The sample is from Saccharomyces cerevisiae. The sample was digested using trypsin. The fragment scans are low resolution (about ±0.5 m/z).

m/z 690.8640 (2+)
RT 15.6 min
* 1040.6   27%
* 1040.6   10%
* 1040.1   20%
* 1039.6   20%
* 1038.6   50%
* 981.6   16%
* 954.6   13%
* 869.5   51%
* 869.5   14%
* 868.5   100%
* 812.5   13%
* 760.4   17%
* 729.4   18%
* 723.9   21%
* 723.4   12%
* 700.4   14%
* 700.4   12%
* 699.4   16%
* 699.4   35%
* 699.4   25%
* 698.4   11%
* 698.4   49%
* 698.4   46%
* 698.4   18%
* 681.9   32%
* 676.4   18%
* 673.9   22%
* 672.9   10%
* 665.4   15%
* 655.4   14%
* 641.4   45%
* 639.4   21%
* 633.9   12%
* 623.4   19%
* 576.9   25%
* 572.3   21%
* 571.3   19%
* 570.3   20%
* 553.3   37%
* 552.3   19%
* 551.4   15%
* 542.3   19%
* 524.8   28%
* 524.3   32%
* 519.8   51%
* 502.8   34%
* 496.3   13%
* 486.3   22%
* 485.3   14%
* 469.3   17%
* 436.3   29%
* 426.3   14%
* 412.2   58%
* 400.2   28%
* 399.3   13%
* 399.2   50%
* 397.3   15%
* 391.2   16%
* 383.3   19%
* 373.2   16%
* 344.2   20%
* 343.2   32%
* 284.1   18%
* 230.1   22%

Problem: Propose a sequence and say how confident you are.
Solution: NDIGLGIGEISHR, probability 0.99

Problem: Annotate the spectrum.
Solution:
230.1 → b2
343.2 → b3
383.3 → b4-NH3
399.2 → y3
400.2 → b4
485.3 → a5
496.3 → b5-NH3
519.8 → y10++
552.3 → b6-H2O
553.3 → b6-NH3
570.3 → b6
623.4 → y5-H2O
633.9 → y12++
641.4 → y5
665.4 → b7-H2O
681.9 → precursor-H2O++
698.4 → y6
723.4 → b8-NH3
868.5 → y8
981.6 → y9
1038.6 → y10
1039.6 → y10 isotope

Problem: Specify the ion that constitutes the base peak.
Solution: mz=868.5; ion=y8; description=the last 8 residues (GIGEISHR), charge 1+

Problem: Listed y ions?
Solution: y3, y5, y6, y8, y9, y10 and y12.

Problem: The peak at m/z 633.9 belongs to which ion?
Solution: The signal at m/z 633.9 corresponds to y12++, namely the last 12 residues (DIGLGIGEISHR), charge 2+.